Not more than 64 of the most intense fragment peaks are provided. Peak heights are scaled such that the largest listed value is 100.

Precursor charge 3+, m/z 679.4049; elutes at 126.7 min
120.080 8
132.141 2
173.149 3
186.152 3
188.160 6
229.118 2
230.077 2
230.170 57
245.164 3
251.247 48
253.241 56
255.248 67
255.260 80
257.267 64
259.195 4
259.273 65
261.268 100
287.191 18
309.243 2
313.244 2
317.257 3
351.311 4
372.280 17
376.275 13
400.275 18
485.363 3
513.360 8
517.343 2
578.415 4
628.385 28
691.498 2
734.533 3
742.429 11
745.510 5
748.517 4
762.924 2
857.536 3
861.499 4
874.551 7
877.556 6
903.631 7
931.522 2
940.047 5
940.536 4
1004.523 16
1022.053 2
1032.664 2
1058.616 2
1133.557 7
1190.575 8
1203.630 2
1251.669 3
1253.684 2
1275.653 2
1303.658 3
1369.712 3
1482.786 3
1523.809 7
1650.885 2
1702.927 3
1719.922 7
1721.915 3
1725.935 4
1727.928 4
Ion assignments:
  120.08 imm. F
  230.17 intact tag
  259.20 a1
  287.19 b1
  372.28 a2
  376.28 y1
  400.28 b2
  485.36 a3
  513.36 b3
  628.39 b4
  742.43 b5
  903.63 y4
  1004.52 b7
  1133.56 b8
  1190.58 b9
  1303.66 b10
ID: (+229.16)-GIIDNFDEGLK(+229.16)K(+229.16) [99%]
Modified residues: a TMT 6/10/11-plex tag on the N-terminus, a TMT 6/10/11-plex tag on K11 and a TMT 6/10/11-plex tag on K12 | Explained intensity: 27% | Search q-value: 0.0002 | From protein: EGF-like domain-containing protein (MGAL_10B091762, A0A8B6FPC9) | Species: Mytilus galloprovincialis | Neutral mass: 2035.193 Da | Order not fixed by the main ion series: F6-D7

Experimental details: Sample source (organism): Mytilus galloprovincialis. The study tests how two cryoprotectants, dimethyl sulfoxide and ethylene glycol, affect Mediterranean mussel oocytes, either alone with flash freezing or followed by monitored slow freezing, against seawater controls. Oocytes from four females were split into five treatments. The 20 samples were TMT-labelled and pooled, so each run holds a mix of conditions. Experimental condition: material: oocytes; multiplexed conditions: seawater control, DMSO 1.5 M, ethylene glycol 1.5 M, each cryoprotectant with flash freezing or monitored slow freezing; fraction: 5. Enzyme: trypsin. Recorded on LTQ Orbitrap Elite.